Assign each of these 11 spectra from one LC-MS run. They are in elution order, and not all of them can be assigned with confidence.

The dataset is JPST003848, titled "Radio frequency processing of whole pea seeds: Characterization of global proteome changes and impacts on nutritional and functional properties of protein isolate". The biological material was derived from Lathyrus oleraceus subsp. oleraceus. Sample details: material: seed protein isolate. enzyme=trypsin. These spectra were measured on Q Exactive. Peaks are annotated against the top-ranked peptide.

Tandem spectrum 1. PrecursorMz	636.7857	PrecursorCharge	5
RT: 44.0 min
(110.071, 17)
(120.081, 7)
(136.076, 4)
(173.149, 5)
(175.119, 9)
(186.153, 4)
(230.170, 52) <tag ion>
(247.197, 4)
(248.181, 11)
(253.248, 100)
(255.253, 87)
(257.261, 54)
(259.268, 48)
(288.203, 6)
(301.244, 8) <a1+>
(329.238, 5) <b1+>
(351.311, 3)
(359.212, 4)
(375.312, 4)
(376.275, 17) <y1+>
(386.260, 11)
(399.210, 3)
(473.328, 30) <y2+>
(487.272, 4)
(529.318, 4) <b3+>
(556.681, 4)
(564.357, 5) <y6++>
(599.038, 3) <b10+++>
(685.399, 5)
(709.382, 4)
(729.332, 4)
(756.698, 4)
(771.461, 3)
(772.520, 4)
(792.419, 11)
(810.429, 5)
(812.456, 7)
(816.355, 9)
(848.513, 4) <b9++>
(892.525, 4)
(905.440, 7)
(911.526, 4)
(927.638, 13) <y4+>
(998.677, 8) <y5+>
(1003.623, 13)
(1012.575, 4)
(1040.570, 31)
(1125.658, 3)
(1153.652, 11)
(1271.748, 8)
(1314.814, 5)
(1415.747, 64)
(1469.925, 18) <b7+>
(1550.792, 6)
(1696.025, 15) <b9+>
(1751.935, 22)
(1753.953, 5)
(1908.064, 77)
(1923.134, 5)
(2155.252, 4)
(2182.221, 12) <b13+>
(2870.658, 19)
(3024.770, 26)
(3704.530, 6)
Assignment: (tmt)-VAEK(tmt)PK(tmt)EPEVEEEAPK(tmt)PK(tmt)
Reliability: strong, 90%

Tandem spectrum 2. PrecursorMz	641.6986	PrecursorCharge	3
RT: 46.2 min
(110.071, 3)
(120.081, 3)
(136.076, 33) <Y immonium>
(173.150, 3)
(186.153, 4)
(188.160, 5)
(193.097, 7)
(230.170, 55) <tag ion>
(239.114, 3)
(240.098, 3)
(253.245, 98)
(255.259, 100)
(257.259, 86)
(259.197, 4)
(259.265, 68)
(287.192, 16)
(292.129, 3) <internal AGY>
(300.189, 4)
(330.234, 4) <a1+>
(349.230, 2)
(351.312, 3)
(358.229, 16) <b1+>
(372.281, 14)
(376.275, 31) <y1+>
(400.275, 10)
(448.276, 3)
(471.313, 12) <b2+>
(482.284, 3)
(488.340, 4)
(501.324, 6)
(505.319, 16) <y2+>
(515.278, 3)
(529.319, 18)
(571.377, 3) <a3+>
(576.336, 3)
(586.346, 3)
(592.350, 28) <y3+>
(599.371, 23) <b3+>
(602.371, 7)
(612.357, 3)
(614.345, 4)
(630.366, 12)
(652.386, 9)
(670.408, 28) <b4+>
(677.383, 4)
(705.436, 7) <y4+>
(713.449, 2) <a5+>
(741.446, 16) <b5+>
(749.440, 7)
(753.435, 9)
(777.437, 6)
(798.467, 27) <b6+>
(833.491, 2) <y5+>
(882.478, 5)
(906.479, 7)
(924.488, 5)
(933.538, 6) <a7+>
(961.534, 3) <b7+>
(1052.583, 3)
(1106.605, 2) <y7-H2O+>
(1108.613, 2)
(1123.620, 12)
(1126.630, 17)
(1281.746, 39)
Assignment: (tmt)-QLQAAGYQQISEK(tmt) picked at isotope +1
Reliability: very strong, 99%

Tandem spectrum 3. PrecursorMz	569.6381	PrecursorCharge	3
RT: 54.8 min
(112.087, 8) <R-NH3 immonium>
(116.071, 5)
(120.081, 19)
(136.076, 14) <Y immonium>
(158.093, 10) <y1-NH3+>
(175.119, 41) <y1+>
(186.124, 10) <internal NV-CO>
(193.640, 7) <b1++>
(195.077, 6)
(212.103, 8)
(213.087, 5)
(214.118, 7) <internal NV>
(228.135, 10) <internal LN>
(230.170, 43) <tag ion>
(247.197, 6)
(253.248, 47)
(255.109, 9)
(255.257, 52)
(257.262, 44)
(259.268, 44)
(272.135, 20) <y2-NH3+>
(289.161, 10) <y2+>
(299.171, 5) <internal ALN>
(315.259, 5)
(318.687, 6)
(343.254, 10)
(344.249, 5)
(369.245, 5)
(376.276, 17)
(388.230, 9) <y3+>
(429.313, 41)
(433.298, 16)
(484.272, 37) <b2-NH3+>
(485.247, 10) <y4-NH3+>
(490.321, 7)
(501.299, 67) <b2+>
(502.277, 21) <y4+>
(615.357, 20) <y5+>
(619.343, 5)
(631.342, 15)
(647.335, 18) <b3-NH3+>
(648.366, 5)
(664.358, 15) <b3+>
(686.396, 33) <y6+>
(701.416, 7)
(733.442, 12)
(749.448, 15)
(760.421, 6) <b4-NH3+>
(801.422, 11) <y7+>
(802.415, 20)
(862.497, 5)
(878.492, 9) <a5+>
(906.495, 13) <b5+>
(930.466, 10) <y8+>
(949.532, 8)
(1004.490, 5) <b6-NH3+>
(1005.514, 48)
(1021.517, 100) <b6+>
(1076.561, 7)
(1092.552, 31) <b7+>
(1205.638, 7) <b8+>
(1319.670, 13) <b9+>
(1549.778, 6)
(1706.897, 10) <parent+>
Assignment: (tmt)-RDYLEDALNVNR
Reliability: moderate, 75%

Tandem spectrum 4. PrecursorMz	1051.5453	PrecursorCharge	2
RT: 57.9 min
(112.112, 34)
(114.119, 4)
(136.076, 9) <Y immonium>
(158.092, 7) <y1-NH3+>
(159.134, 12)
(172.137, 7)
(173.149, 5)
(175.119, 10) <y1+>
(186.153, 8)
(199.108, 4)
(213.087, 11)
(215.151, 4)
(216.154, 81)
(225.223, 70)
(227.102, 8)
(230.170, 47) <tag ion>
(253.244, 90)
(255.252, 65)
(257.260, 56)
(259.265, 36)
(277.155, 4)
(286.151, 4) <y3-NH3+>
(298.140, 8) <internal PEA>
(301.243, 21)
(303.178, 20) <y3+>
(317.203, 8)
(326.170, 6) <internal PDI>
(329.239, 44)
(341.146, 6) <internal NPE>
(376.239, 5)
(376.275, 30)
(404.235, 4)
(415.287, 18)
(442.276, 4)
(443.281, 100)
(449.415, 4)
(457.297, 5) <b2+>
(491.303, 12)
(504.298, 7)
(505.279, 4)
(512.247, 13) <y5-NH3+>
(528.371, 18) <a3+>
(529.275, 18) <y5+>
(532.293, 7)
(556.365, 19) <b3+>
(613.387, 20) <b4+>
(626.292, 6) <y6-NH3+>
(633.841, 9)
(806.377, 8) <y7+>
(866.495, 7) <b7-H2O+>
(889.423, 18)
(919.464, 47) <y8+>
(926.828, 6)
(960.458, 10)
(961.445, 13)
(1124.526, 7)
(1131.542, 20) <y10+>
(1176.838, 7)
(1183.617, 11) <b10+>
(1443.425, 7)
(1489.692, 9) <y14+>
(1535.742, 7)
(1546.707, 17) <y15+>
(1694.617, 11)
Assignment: (tmt)-LNVGPSSSPDIYNPEAGR
Reliability: moderate, 75%

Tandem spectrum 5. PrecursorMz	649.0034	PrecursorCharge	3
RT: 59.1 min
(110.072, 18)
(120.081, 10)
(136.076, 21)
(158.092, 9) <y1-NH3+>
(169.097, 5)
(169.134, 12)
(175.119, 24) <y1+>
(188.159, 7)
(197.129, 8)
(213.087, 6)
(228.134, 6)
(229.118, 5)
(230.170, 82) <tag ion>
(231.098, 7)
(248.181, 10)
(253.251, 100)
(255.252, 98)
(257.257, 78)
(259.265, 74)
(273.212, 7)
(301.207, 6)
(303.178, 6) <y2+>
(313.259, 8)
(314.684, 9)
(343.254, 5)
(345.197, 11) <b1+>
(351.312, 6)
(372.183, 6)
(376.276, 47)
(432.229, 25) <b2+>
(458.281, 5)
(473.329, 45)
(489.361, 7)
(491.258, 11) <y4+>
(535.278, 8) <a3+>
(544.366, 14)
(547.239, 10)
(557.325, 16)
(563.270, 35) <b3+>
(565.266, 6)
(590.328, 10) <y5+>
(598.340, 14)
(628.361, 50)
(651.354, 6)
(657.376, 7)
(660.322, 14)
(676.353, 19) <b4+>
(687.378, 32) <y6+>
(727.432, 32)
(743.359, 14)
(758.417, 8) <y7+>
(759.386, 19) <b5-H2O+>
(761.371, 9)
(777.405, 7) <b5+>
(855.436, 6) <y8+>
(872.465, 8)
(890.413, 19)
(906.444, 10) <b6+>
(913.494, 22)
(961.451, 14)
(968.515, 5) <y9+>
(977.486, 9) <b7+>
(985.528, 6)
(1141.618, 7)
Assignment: (tmt)-DSMITEALN(-nh3)APVSTQR
Reliability: moderate, 65%

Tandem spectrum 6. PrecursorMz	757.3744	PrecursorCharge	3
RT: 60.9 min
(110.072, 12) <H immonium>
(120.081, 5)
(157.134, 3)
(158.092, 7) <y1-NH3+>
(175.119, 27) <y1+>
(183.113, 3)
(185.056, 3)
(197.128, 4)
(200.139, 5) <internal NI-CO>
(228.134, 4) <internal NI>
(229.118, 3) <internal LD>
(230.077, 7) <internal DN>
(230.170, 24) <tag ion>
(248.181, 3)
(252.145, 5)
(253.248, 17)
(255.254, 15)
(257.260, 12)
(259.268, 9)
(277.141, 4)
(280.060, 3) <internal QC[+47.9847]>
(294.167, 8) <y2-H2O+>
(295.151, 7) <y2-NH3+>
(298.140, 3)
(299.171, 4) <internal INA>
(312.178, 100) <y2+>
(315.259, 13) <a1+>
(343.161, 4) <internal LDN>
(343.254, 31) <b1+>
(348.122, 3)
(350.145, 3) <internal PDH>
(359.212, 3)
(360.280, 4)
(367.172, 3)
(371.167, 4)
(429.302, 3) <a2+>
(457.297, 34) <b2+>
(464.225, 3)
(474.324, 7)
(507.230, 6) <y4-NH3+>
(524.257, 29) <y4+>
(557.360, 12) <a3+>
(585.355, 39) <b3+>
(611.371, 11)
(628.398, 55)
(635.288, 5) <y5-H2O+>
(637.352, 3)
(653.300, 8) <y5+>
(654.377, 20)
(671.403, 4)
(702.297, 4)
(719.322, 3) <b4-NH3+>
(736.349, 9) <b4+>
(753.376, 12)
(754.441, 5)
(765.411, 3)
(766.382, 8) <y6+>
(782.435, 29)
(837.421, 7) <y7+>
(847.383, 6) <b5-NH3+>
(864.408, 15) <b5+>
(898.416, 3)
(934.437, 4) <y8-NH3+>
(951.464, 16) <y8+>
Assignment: [+229.1629]-LNQC[+47.9847]QLDNINALEPDHR
Reliability: weak, 40%

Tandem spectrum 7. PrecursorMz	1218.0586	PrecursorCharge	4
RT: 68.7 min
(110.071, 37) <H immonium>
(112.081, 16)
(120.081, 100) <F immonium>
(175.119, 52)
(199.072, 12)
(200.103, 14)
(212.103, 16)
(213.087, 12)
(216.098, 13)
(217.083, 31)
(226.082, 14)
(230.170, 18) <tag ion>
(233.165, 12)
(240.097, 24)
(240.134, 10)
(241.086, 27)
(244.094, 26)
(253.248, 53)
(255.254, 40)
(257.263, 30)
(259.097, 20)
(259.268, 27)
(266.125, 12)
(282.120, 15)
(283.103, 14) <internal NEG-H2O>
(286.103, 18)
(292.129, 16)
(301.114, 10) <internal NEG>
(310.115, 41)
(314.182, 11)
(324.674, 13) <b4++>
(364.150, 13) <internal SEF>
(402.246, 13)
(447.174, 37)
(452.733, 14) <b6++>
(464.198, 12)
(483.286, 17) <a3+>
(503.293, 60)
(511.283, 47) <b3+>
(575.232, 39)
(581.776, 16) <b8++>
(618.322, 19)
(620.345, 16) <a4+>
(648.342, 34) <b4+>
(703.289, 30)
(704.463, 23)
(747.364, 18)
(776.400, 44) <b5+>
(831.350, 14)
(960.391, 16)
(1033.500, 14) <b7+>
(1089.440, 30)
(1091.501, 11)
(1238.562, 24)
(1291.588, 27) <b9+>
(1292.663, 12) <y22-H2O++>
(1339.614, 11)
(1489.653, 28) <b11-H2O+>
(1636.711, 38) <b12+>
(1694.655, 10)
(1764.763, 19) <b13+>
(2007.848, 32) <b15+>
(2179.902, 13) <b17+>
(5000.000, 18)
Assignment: (tmt)-SGHHQQEEESEEQNEGN(deam)SVLSGVSSEFLAQTFNTEEDTAK(tmt) picked at isotope +1
Reliability: weak, 45%
Runners-up: (tmt)-SGHHQQEEESEEQNEGNSVLSGVSSEFLAQTFN(deam)TEEDTAK(tmt) picked at isotope +1 (very weak, 15%); (tmt)-SGHHQQEEESEEQN(deam)EGNSVLSGVSSEFLAQTFNTEEDTAK(tmt) picked at isotope +1 (very weak, 15%); (tmt)-SGHHQQEEESEEQNEGNSVLSGVSSEFLAQTFNTEEDTAK(tmt) picked at isotope +2 (very weak, 10%)
The 1 Da shift has two readings: isotope or deamidation.

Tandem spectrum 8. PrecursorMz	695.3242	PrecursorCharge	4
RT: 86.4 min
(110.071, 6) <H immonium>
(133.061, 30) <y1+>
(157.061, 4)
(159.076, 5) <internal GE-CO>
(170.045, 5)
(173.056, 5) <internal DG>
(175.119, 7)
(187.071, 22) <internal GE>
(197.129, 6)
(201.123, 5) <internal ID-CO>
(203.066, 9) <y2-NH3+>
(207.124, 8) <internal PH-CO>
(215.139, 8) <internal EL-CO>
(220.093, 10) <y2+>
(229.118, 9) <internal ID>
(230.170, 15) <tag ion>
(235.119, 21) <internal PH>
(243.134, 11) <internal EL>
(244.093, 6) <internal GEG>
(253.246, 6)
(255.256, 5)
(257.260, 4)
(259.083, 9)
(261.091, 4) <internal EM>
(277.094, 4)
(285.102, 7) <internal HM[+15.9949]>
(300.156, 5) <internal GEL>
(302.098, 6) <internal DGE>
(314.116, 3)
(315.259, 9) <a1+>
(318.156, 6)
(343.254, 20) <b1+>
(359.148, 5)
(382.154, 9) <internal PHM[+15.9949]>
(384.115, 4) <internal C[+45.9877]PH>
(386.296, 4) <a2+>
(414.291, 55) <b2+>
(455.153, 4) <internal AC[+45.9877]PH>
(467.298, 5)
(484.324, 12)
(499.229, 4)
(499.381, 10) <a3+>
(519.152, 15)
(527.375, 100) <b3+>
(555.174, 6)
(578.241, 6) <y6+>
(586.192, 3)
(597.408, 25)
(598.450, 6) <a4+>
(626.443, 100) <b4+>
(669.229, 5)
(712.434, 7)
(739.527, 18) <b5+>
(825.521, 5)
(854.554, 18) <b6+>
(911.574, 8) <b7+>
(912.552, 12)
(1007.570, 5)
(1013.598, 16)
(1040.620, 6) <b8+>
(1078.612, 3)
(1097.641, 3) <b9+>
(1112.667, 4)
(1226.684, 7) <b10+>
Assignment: [+229.1629]-IALVIDGEGELEMAC[+45.9877]PHM[+15.9949]PSSSSN
Reliability: weak, 40%
Runners-up: [+229.1629]-IALVIDGEGELEM[+15.9949]AC[+45.9877]PHMPSSSSN (weak, 40%); [+229.1629]-IALVIDGEGELEMAC[+45.9877]PH[+15.9949]MPSSSSN (very weak, 5%); [+229.1629]-IALVIDGEGELEMAC[+45.9877]P[+15.9949]HMPSSSSN (very weak, 5%)
The fragments leave the site open.

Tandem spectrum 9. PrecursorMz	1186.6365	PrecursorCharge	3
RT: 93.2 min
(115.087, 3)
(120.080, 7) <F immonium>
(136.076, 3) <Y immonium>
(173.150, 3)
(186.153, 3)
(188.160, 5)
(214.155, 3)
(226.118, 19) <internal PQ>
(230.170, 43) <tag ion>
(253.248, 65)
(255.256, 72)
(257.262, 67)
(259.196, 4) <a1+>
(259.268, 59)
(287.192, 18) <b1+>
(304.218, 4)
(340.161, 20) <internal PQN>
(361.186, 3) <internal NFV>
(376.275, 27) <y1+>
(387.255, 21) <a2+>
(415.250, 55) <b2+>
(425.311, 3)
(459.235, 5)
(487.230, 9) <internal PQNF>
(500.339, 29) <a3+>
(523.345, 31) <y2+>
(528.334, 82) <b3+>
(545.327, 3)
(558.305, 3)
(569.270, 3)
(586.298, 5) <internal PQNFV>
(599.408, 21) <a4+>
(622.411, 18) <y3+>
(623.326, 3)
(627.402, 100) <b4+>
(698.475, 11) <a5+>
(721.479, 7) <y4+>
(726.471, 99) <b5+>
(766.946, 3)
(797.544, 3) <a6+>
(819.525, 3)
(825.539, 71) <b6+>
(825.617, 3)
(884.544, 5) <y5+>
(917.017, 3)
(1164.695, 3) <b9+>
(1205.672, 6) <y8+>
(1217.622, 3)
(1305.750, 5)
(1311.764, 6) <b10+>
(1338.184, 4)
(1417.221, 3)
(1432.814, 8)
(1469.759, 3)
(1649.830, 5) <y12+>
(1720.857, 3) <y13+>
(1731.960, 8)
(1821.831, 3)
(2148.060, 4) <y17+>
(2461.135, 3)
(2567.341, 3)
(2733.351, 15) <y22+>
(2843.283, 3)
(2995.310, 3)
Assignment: (tmt)-GQLVVVPQNFVVAEQAGEEEGLEYVVFK(tmt) with a sodium ion in place of a proton (+21.982 Da) (unlocalised)
Reliability: strong, 90%

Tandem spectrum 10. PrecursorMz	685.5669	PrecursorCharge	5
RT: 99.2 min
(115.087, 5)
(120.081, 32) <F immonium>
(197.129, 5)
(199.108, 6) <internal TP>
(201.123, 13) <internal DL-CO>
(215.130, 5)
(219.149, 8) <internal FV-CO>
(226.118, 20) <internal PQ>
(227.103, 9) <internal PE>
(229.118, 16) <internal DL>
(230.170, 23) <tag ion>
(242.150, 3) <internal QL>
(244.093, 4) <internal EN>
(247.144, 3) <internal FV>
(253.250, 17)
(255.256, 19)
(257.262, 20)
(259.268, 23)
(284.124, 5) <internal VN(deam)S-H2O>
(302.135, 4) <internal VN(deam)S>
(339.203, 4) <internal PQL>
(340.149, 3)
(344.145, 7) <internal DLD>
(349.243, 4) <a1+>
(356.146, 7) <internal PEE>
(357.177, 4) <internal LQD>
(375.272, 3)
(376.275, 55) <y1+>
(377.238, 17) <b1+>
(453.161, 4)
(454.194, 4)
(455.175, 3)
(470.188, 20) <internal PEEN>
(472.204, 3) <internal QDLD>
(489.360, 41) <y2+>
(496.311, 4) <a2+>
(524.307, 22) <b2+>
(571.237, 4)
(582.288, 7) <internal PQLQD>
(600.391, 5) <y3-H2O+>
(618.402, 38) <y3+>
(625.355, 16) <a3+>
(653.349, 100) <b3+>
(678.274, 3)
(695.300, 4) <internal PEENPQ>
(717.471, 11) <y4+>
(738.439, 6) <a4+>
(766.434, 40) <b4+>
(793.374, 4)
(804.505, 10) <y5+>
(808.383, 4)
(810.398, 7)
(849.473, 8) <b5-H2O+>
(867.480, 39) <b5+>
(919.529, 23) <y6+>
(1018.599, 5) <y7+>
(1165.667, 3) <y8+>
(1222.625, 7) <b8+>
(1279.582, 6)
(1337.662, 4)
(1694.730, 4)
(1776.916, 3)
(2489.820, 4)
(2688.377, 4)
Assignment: (tmt)-FFEITPEENPQLQDLDIFVN(deam)SVEIK(tmt)
Reliability: very strong, 99%

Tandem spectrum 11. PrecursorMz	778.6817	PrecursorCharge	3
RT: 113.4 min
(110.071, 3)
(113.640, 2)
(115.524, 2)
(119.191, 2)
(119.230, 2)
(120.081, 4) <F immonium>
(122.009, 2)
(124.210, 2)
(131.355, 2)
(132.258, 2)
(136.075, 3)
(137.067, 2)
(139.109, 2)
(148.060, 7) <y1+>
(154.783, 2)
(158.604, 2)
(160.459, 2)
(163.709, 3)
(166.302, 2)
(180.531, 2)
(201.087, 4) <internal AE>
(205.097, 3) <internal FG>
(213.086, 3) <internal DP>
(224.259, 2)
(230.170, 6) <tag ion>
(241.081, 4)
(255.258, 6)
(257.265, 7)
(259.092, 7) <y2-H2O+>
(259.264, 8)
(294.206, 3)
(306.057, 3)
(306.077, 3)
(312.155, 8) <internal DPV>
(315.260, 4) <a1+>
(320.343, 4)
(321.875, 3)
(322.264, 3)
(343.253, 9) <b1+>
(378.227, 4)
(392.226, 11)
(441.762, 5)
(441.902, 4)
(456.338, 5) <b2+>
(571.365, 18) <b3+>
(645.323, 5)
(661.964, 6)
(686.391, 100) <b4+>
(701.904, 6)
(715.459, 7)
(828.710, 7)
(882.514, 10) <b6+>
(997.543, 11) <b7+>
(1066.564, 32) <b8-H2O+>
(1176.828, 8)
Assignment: [+229.1629]-LLDDPVDSIIFGC[+45.9877]SSC[+45.9877]AEE
Reliability: strong, 90%